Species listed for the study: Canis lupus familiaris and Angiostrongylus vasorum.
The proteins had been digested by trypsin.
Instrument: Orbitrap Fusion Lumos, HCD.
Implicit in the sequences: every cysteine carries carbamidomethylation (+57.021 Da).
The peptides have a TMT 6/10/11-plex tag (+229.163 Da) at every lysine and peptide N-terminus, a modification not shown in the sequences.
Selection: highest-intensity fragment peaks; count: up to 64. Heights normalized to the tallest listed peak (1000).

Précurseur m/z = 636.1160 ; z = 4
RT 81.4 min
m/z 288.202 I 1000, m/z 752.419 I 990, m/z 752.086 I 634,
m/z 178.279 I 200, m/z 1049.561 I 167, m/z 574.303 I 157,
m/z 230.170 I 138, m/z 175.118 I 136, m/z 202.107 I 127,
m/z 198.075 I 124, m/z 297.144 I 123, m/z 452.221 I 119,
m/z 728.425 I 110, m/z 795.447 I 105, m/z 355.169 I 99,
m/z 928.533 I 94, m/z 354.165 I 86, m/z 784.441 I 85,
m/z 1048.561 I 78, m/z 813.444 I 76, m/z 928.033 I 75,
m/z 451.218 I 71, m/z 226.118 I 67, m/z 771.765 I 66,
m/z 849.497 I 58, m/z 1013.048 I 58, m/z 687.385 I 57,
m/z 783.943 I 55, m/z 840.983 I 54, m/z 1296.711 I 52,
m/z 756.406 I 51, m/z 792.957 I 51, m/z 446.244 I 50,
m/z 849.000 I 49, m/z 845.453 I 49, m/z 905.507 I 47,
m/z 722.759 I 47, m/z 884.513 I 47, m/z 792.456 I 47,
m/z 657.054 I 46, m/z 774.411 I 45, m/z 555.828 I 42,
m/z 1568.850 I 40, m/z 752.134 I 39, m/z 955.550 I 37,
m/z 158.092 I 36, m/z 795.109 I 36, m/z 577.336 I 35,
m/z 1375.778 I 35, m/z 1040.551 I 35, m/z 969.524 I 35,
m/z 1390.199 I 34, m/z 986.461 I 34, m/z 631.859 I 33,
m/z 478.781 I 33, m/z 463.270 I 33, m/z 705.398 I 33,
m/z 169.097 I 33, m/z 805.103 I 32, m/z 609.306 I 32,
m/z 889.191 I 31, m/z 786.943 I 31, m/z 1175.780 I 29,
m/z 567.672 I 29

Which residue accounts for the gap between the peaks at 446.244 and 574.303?
The gap comes to 128.059. The residue that fits is glutamine (Q), residue mass 128.059.

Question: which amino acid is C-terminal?
Arginine (R).

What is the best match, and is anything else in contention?
SEQLSALGEKARPALEDLR, 0.99

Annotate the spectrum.
158.092 y1-NH3
169.097 internal PA
175.118 y1
230.170 intact tag
288.202 y2
446.244 b2
574.303 b3
631.859 parent-NH3 4+
687.385 b4
752.086 b17 3+
752.419 b17 3+ 13C
756.406 b5-H2O
774.411 b5
783.943 y12-NH3 2+
784.441 y12-NH3 2+ 13C
792.456 y12 2+
792.957 y12 2+ 13C
813.444 y7
845.453 b6
849.000 y13 2+
849.497 y13 2+ 13C
884.513 y14 2+
928.033 y15 2+
928.533 y15 2+ 13C

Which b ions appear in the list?
b2, b3, b4, b5, b6 and b17.

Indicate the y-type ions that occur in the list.
y1, y2, y7, y12, y13, y14 and y15.